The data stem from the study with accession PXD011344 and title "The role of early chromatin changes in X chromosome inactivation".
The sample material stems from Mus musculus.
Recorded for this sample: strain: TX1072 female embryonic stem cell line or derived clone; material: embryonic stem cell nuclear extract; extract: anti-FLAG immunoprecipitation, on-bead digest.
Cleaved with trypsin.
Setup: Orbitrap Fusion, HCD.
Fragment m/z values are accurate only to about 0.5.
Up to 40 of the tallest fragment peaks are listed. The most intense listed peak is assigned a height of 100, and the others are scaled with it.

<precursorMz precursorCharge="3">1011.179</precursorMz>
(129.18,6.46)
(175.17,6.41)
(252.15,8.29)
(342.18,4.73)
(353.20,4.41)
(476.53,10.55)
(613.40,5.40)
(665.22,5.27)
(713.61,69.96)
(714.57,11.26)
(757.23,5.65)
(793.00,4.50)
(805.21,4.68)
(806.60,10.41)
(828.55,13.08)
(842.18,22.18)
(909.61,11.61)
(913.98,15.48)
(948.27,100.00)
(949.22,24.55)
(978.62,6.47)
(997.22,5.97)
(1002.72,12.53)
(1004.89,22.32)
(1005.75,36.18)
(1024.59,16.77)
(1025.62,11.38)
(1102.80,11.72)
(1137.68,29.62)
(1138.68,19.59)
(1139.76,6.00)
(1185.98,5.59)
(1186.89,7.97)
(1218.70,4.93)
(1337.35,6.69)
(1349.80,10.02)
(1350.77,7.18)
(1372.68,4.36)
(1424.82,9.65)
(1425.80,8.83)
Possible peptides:
1) RRSQFFEQGSSDSVAPDLPVPTLSAPSR | 90%
Modified residues: none | Theoretical neutral mass: 3030.5159 Da | Explained intensity: 63% | Neutral mass: 3030.515 Da | Order taken from the database: R1-E7, Q8-D12, S13-V14, P16-D17, P19-V20, P21-A25, P26-S27
Peak assignments:
| m/z | ion |
|---|---|
| 129.18 | a1 |
| 175.17 | y1 |
| 342.18 | y3-NH3 |
| 476.53 | b7++ |
| 613.40 | y6-NH3 |
| 713.61 | b12++ |
| 806.60 | b14++ |
| 828.55 | y8 |
| 842.18 | b15++ |
| 909.61 | y9-H2O |
| 948.27 | b17++ |
| 1024.59 | y10 |
| 1025.62 | y10 M+1 |
| 1102.80 | b20++ |
| 1137.68 | y11 |
| 1138.68 | y11 M+1 |
| 1337.35 | b25++ |
| 1349.80 | y13 |
| 1350.77 | y13 M+1 |